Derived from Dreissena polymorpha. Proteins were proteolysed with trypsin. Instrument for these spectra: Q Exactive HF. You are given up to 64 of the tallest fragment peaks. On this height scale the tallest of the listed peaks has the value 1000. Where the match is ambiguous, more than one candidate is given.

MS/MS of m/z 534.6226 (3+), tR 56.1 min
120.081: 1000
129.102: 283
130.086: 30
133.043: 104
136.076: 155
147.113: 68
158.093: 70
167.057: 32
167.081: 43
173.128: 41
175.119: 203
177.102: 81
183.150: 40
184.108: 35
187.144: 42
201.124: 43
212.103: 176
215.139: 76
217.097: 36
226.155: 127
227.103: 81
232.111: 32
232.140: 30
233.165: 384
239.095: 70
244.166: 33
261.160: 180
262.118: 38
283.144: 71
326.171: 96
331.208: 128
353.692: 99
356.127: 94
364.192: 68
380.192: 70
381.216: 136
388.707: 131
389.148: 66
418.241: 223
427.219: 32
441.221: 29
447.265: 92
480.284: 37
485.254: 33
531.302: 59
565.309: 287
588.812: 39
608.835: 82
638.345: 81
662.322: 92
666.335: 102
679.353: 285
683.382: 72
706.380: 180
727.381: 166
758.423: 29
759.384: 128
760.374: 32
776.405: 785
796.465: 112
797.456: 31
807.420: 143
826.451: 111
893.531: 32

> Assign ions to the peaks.
175.119 (y1 +R), 232.140 (y2 +G), 331.208 (y3 +V), 418.241 (y4 +S), 565.309 (y5 +F), 679.353 (y6 +N), 776.405 (y7 +P), 388.707 (y7(2+)), 226.155 (b2 +PK), 727.381 (b6), 364.192 (b6(2+)), 826.451 (b7 +V), 158.093 (y1-NH3), 662.322 (y6-NH3), 759.384 (y7-NH3), 380.192 (y7-NH3(2+)), 184.108 (int PN-CO), 212.103 (int PN), 262.118 (int NF), 389.148 (int VEC(+57.02)), 120.081 (F immonium), 133.043 (C(cam) immonium)

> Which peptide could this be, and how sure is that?
- PKIVEC(+57.02)VPNFSVGR | very strong
Likely also present: FLTPEVYAK, charge 2, m/z 534.29; its peaks: 147.113 (y1), 261.160 (b2), 381.216 (y3), 480.284 (y4), 706.380 (y6), 807.420 (y7)